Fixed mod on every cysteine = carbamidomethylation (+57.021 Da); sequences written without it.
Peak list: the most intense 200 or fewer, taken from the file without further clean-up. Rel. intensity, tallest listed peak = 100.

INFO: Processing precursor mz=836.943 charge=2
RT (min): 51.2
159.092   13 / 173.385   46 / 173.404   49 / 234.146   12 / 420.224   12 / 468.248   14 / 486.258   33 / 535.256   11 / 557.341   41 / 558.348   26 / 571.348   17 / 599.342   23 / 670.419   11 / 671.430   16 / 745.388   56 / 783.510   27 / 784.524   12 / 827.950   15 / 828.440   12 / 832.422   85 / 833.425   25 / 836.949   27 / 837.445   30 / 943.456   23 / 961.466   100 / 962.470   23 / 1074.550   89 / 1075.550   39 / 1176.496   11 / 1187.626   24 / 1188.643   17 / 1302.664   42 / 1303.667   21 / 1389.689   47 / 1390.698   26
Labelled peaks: 159.092 [imm W] | 234.146 [y2] | 420.224 [y3] | 468.248 [b5-H2O] | 486.258 [b5] | 535.256 [y4] | 571.348 [a6] | 599.342 [b6] | 745.388 [y6] | 827.950 [prec-H2O(2+)] | 828.440 [prec-NH3(2+)] | 832.422 [y7] | 833.425 [y7 iso1] | 836.949 [prec(2+)] | 837.445 [prec(2+) iso1] | 943.456 [y8-H2O] | 961.466 [y8] | 962.470 [y8 iso1] | 1074.550 [y9] | 1075.550 [y9 iso1] | 1187.626 [y10] | 1302.664 [y11] | 1303.667 [y11 iso1] | 1389.689 [y12] | 1390.698 [y12 iso1]
Possible peptides: {"LGLSDLLESPIDWSK": "near certain"}
PTMs: none
Formula: C76H121N17O25
Share of listed intensity explained: 76%
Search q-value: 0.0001
From protein: Type I restriction enzyme EcoKI subunit R (FEAC_19760, A0A0D8FT05)
Precursor neutral mass: 1671.871 Da
Order not shown by the fragments: L1-L3, P10-I11, S14-K15

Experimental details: Biological source: Ferrimicrobium acidiphilum DSM 19497. Sample conditions: run type: fraction series; strain: DSM 19497; material: cells; fraction: basic reverse phase fraction 02. The peptides come from proteins digested with trypsin. The instrument was Orbitrap Fusion, and the fragmentation method was HCD.